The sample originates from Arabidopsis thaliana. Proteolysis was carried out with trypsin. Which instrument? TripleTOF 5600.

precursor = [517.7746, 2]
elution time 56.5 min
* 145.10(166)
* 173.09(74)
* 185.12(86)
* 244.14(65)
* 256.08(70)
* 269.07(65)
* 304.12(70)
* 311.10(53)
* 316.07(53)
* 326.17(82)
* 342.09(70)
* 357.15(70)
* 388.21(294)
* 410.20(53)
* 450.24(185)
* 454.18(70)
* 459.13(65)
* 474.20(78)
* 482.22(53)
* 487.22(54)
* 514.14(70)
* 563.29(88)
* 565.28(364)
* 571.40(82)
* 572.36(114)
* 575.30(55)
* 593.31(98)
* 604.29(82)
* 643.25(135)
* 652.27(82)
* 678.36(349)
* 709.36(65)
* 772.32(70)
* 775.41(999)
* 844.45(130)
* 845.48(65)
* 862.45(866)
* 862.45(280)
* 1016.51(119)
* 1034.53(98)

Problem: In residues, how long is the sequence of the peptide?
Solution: Length: 9 residues.

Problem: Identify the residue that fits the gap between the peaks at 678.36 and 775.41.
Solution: Between the peaks lies a gap of 97.05, matching proline (P), for which the residue mass is 97.05.

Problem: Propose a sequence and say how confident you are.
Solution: TASPLDQFR
P(correct): 0.99

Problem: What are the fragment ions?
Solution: 450.24 = y3; 565.28 = y4; 678.36 = y5; 775.41 = y6; 388.21 = y6++; 862.45 = y7; 173.09 = b2; 145.10 = a2; 1034.53 = precursor

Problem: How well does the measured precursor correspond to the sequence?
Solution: Referenced to the computed m/z of 517.7669, the error is +14.9 ppm.

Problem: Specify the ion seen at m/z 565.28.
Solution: m/z 565.28 represents y4, namely the last 4 residues (DQFR), charge 1+.